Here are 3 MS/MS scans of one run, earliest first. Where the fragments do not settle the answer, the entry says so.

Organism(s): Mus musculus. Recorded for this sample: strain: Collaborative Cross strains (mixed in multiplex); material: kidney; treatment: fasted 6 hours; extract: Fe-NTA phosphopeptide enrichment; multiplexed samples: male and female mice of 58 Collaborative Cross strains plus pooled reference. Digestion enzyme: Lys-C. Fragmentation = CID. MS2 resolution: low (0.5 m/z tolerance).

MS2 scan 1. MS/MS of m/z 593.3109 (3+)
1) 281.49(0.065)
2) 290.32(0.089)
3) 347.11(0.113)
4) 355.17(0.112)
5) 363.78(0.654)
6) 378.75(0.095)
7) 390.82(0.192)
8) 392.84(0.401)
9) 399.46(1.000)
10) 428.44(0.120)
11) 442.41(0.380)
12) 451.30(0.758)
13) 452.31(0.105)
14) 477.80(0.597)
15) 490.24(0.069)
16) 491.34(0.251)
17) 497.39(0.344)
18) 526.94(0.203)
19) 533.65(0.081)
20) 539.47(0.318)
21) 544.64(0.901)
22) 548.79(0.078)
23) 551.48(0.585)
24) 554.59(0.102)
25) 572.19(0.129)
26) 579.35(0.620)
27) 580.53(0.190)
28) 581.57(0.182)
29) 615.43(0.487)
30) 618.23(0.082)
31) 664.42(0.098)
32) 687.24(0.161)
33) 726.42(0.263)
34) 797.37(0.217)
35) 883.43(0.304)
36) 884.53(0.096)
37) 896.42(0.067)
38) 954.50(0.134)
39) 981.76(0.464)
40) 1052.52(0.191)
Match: unassigned

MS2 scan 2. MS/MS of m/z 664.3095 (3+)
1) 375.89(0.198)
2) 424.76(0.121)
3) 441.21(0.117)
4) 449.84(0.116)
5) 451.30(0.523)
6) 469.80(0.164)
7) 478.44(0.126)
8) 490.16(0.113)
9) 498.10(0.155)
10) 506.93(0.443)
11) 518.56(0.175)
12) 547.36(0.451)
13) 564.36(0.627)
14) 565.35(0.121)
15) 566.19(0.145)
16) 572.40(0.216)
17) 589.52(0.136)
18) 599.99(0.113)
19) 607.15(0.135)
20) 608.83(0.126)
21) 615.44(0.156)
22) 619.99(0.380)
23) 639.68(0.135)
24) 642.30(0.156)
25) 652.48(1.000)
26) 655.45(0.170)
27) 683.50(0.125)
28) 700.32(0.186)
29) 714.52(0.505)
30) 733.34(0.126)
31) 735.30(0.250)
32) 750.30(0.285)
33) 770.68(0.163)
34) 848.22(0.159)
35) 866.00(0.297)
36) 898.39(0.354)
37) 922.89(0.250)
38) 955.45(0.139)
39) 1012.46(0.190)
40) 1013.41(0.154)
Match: [+304.2071]-LADMYGGMDS[+79.9663]DK[+304.2071]
Assignment confidence: confident, 99%
Could also be: none close
Theoretical neutral mass: 1989.9074 Da
Species: Mus musculus
Stretches of unproven order: L1-M4
Labelled peaks: 424.76 is y4++, 451.30 is y1, 478.44 is b6++, 490.16 is y5++, 506.93 is b7++, 518.56 is y6++, 547.36 is y7++, 566.19 is y2, 572.40 is b8++, 733.34 is y3, 735.30 is b4, 750.30 is y4-H3PO4, 770.68 is b11++, 848.22 is y4, 898.39 is b5, 955.45 is b6, 1012.46 is b7, 1013.41 is b7 13C

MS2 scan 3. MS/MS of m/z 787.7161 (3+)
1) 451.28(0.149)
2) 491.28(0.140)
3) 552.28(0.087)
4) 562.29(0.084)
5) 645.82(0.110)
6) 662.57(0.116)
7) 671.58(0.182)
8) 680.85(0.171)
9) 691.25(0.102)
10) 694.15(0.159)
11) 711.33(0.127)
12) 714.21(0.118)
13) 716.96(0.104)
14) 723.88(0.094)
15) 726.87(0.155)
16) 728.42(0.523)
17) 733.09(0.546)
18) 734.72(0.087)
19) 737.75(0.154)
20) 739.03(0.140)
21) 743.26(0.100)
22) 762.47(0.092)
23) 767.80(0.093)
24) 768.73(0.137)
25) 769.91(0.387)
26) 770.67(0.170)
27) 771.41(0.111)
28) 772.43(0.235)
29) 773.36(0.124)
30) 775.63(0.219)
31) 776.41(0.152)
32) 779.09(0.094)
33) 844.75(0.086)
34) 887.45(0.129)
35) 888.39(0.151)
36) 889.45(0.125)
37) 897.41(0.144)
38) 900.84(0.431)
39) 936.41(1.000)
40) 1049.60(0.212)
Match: none found